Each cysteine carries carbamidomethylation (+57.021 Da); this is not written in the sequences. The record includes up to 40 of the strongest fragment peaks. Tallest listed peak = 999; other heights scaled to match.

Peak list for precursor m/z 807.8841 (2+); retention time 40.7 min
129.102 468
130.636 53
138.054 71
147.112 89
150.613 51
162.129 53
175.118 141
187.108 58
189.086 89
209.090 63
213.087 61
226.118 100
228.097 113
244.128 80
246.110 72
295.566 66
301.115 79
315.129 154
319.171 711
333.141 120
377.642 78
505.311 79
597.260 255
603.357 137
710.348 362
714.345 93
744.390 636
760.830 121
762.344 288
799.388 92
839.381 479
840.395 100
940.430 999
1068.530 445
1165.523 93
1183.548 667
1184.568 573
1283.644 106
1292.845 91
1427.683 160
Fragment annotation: nothing assigned
Call: no reliable match
Neutral mass: 1613.754 Da

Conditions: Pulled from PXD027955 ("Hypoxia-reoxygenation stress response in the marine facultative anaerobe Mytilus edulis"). The biological source of the sample is Mytilus edulis. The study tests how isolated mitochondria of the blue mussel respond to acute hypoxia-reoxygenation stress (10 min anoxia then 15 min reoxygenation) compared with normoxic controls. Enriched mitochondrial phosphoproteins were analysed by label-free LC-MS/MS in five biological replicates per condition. Sample details: material: digestive gland mitochondria; extract: phosphoprotein enrichment; treatment: hypoxia-reoxygenation (10 min anoxia, 15 min reoxygenation). The peptides result from digestion with trypsin. Run on Q Exactive.